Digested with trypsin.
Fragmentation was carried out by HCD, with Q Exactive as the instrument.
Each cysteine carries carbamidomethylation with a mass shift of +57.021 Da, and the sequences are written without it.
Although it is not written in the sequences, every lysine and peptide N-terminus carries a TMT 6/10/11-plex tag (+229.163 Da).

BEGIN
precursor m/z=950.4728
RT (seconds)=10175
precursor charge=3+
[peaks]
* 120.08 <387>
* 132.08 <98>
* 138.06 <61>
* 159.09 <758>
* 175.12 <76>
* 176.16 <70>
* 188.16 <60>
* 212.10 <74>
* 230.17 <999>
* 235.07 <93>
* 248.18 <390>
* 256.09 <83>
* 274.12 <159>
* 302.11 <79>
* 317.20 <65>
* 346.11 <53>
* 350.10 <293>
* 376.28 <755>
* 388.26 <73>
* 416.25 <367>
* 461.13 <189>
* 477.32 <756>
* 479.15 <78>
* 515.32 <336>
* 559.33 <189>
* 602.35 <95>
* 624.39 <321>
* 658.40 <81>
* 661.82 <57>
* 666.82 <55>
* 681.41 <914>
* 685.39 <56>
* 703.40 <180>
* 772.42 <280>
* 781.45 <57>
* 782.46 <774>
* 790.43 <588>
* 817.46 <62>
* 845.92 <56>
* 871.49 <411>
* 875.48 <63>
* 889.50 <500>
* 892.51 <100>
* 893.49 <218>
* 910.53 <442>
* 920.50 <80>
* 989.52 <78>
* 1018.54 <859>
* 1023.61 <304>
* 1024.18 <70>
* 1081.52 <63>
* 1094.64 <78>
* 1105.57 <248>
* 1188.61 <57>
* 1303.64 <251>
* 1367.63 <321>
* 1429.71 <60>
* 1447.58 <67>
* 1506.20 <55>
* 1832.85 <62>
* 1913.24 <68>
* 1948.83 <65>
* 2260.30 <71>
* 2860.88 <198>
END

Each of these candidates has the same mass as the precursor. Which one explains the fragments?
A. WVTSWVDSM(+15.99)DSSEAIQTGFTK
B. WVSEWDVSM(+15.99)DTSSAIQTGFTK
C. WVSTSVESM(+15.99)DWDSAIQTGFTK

C, which is WVSTSVESM(+15.99)DWDSAIQTGFTK.

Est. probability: 0.99
Fragment matches: y1 = 376.28 | y2 = 477.32 | y3 = 624.39 | y4 = 681.41 | y5 = 782.46 | y6 = 910.53 | y7 = 1023.61 | y8 = 1094.64 | b1 = 416.25 | b2 = 515.32 | b3 = 602.35 | b4 = 703.40 | b5 = 790.43 | b6 = 889.50 | b7 = 1018.54 | b8 = 1105.57 | b10 = 1367.63 | y6-18 = 892.51 | y6-17 = 893.49 | b4-18 = 685.39 | b5-18 = 772.42 | b6-18 = 871.49 | b9-64 = 1188.61 | b10-64 = 1303.64 | a1 = 388.26 | internal SM(+15.99) = 235.07 | internal DW-28 = 274.12 | internal DW = 302.11 | internal SM(+15.99)D = 350.10 | internal ESM(+15.99)D = 479.15 | imm(F) = 120.08 | imm(W) = 159.09 | whole tag = 230.17